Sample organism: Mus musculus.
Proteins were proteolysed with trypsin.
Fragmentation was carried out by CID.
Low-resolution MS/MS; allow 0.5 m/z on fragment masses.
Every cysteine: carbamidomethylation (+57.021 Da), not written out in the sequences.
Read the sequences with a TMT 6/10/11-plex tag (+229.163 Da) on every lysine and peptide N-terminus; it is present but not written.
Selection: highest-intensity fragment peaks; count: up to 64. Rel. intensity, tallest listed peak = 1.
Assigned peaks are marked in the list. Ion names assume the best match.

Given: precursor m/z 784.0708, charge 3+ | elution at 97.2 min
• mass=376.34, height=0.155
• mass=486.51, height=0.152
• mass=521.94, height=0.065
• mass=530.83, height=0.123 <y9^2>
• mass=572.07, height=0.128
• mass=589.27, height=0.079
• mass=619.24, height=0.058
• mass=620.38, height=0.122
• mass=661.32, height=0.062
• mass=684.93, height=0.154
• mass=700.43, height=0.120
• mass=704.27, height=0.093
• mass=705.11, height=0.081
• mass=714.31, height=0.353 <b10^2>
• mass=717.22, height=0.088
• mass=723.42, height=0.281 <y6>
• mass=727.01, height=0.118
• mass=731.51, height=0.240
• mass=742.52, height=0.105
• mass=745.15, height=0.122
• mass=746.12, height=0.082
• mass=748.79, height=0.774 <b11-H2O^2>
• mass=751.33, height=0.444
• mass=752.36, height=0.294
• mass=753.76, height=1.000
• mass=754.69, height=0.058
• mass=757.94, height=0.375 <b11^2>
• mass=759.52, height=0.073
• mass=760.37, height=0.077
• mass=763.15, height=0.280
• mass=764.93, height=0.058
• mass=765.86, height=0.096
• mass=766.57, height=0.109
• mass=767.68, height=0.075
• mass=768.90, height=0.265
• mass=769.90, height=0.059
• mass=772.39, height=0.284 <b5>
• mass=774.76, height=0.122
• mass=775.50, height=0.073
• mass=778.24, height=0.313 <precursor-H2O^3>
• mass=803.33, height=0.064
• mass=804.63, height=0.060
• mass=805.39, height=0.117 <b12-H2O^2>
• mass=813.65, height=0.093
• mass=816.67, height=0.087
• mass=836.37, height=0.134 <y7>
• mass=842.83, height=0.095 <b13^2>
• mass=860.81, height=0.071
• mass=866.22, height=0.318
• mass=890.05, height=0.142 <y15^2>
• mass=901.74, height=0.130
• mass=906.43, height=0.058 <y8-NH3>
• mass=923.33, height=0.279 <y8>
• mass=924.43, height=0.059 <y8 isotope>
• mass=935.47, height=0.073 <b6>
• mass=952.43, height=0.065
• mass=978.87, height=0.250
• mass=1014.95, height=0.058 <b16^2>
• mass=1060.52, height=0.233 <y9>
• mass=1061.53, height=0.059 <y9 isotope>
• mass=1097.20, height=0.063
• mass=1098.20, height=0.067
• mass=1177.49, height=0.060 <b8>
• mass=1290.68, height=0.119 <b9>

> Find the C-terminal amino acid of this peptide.
Arginine, symbol R.

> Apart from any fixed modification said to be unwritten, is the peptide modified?
None.

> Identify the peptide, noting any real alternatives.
{"NLDLSYNQLHSLGSEQFR": "99%"}

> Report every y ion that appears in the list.
y6, y7, y8, y9 and y15.

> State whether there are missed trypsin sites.
None present.